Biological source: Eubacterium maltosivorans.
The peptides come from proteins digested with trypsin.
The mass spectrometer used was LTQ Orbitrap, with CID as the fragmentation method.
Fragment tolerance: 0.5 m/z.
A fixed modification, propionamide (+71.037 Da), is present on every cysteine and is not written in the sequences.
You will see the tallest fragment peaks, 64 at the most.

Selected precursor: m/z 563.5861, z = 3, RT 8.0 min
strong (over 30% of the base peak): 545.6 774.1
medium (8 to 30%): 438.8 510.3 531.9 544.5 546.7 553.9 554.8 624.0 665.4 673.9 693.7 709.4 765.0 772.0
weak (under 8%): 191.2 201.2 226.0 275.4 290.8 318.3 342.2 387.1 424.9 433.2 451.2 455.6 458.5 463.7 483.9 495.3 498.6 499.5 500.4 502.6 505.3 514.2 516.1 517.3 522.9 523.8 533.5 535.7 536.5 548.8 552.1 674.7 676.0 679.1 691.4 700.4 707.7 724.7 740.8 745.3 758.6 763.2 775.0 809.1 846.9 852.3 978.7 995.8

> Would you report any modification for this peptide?
No, there is none to report.

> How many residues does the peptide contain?
15 amino acid residues.

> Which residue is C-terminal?
Lysine, i.e. K.

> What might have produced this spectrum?
AAEATMHTMNNNQQK - 0.99

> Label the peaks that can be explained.
y13++ = 774.1, y11++ = 673.9, y12++ = 709.4, y13-H2O+++ = 510.3, y13-H2O++ = 765.0, b14++ = 772.0, y7++ = 438.8, y6 = 745.3

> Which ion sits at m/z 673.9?
The identity of the m/z 673.9 peak is y11++: the last 11 residues (TMHTMNNNQQK), charge 2+.

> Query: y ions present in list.
y6, y7, y11, y12 and y13.

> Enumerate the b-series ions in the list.
b14.

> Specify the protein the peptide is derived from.
Asp23/Gls24 family envelope stress response protein (CPZ25_015340, A0A4P9CAY8), residues 2 to 16.